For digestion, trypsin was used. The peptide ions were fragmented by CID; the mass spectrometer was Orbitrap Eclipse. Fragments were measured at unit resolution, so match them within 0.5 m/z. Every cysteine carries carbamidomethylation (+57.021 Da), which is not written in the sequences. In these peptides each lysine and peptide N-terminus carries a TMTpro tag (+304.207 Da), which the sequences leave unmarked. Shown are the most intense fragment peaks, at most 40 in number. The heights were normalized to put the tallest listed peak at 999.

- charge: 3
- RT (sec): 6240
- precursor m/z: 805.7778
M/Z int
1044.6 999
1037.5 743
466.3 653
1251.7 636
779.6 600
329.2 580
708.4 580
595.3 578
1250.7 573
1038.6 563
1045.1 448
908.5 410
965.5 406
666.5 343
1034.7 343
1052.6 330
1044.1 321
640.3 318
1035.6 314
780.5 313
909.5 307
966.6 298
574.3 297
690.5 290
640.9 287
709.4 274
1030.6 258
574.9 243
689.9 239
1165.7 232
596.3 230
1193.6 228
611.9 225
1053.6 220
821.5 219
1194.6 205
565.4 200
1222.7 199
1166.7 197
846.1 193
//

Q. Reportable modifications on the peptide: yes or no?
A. No modifications to list.

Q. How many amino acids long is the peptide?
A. Residue count: 20.

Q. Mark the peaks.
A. 329.2 [y3 +PGR]; 466.3 [y4 +H]; 595.3 [y5 +E]; 708.4 [y6 +I]; 821.5 [y7 +L]; 908.5 [y8 +S]; 1037.5 [y9 +E]; 1193.6 [y11 +GV]; 1250.7 [y12 +G]; 565.4 [b2 +LF]; 666.5 [b3 +T]; 779.6 [b4 +L]; 965.5 [b6 +GE]; 1052.6 [b7 +S]; 1165.7 [b8 +L]; 1222.7 [b9 +G]; 640.3 [b10²⁺ +G]; 689.9 [b11²⁺ +V]; 1044.1 [b17²⁺]; 611.9 [b9²⁺ or y18-H2O³⁺]; 596.3 [y5 M+1]; 709.4 [y6 M+1]; 780.5 [b4 M+1]; 909.5 [y8 M+1]; 966.6 [b6 M+1]; 1038.6 [y9 M+1]; 1053.6 [b7 M+1]; 1166.7 [b8 M+1]; 1194.6 [y11 M+1]

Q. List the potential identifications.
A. LFTLGESLGGVESLIEHPGR (confidence 0.99)

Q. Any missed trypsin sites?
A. Missed cleavages: none.